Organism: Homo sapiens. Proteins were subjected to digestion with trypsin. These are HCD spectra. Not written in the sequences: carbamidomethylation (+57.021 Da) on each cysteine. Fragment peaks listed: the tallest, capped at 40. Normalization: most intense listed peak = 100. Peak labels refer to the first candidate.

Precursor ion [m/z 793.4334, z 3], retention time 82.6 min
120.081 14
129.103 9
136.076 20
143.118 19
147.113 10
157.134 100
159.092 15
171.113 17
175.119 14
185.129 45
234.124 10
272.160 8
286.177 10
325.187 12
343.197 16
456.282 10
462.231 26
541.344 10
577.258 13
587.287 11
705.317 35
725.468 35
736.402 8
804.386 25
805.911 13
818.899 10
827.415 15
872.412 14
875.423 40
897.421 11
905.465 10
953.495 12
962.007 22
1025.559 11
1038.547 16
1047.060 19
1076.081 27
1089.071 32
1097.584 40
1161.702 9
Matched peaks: 157.134 -> a2, 185.129 -> b2, 1097.584 -> y20^2, 875.423 -> y8, 705.317 -> y6, 725.468 -> b7, 1089.071 -> y20-NH3^2, 462.231 -> y4, 804.386 -> y7, 962.007 -> y17^2, 143.118 -> GI-CO internal, 1047.060 -> y19^2, 171.113 -> GI internal, 343.197 -> b4, 1038.547 -> y19-NH3^2, 827.415 -> y15^2, 175.119 -> y1, 577.258 -> y5, 325.187 -> b4-H2O, 953.495 -> y17-NH3^2, 905.465 -> y16^2, 286.177 -> b3, 818.899 -> y15-NH3^2, 456.282 -> b5, 1161.702 -> b11, 272.160 -> ITG internal
Likeliest peptide: AITGILRPPLEQ(+0.98)GRAVQDSAER (highly likely, 90%) or AITGILRPPLEQGR(+0.98)AVQDSAER (less likely, 10%)
The site of the modification is ambiguous.
Protein match: Periplakin (PPL, O60437)
Species: Homo sapiens
Order taken from the database: A1-I2, P8-E11, Q12-R14, S19-E21